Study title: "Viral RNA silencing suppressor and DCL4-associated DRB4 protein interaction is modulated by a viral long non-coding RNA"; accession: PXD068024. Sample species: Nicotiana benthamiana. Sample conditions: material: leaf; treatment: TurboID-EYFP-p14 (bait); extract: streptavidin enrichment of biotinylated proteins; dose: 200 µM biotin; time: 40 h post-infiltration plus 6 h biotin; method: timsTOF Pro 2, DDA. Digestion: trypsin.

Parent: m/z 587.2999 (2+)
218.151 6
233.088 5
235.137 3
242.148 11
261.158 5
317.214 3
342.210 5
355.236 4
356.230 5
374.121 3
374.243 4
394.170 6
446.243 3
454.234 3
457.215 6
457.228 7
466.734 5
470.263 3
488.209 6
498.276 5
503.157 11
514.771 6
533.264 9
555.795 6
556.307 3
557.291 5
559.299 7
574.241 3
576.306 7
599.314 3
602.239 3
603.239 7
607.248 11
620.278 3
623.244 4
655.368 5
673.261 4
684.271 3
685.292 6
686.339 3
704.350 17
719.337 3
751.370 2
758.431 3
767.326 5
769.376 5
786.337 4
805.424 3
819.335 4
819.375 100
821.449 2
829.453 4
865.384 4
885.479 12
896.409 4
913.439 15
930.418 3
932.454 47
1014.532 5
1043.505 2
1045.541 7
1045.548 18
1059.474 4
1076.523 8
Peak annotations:
ion	m/z
y2	218.151
b3	242.148
b4	355.236
int. DEE	374.121
y8++	466.734
b5	470.263
y5-H2O	557.291
y6-H2O	686.339
y6	704.350
y7	819.375
y8	932.454
y9	1045.541
First choice: GALLDEEEVAK - almost certain
Monoisotopic mass: 1172.5925 Da
Precursor mass error: -6.2 ppm
Matched intensity: 43%
Backbone bonds with an ion: 5 of 10
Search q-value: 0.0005
Neutral mass: 1172.585 Da
Order taken from the database: G1-A2, E6-V9, A10-K11